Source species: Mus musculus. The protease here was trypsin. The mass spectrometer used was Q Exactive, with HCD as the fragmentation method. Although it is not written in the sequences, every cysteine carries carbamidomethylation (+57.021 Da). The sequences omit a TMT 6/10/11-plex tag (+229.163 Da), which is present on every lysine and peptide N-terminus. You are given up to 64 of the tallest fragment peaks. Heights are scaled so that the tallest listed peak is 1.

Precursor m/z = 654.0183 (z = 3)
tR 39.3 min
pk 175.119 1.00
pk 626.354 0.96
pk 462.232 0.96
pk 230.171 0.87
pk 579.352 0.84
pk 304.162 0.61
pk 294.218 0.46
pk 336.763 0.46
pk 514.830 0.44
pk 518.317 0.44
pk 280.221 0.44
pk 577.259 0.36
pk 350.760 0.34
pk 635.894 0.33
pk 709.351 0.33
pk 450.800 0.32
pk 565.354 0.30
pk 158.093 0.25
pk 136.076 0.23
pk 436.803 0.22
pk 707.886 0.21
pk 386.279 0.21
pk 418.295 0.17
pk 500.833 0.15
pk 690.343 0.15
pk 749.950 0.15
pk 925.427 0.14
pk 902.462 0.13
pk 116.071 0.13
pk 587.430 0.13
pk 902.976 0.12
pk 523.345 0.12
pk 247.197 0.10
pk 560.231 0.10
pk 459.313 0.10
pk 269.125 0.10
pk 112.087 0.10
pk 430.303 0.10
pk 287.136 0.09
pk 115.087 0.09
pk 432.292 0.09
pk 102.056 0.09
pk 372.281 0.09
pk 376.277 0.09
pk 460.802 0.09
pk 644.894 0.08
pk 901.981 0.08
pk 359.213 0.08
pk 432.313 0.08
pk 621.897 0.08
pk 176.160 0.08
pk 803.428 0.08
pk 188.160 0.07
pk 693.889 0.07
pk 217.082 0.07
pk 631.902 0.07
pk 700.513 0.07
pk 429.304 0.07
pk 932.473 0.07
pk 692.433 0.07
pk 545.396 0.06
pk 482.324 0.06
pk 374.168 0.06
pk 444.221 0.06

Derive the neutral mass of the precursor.
A neutral mass of 1959.033 Da follows from (m/z − 1.00728) × 3.

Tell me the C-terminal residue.
Arginine, R.

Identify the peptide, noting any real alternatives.
KLYGDTDYLEER
Posterior probability: 0.99

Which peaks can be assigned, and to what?
ion	m/z
y1	175.119
y2	304.162
y5	709.351
y7	925.427
b1	587.430
b1(2+)	294.218
b2	700.513
b2(2+)	350.760
b3(2+)	432.292
b4(2+)	460.802
b5(2+)	518.317
b7(2+)	626.354
b8(2+)	707.886
y1-NH3	158.093
y2-NH3	287.136
immonium E	102.056
immonium R-NH3	112.087
immonium Y	136.076
whole tag	230.171
Probable co-eluting peptide: KIAEQELLDASER/3 at m/z 654.04, with y4 462.232, y5 577.259, y6 690.343, y7 803.428, y8 932.473